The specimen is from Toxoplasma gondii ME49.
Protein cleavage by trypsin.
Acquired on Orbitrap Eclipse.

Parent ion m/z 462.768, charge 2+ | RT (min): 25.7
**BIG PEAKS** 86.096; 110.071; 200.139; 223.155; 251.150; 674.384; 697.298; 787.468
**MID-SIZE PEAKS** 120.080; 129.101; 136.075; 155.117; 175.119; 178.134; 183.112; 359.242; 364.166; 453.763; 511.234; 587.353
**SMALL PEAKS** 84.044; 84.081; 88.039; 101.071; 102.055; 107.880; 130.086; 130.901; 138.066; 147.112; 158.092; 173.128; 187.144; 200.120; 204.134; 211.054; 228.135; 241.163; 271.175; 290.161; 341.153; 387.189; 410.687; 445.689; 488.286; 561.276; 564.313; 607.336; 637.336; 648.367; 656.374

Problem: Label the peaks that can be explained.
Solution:
674.384 → y6+
110.071 → imm(H)
787.468 → y7+
223.155 → a2+
251.150 → b2+
86.096 → imm(L/I)
175.119 → y1+
587.353 → y5+
453.763 → parent-H2O++
359.242 → y3+
102.055 → imm(E)
271.175 → y2-NH3+
656.374 → y6-H2O+
488.286 → y4+
158.092 → y1-NH3+
387.189 → internal SVEA
637.336 → b6+
84.044 → imm(E-H2O)

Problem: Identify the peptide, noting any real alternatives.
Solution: HLSVEALR - very strong, 99%

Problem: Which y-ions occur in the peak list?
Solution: y1, y3, y4, y5, y6 and y7.

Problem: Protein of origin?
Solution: Formation of crista junctions protein 1 (TGME49_213670, S8F910), residues 425 to 432.

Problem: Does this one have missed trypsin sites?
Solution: Zero.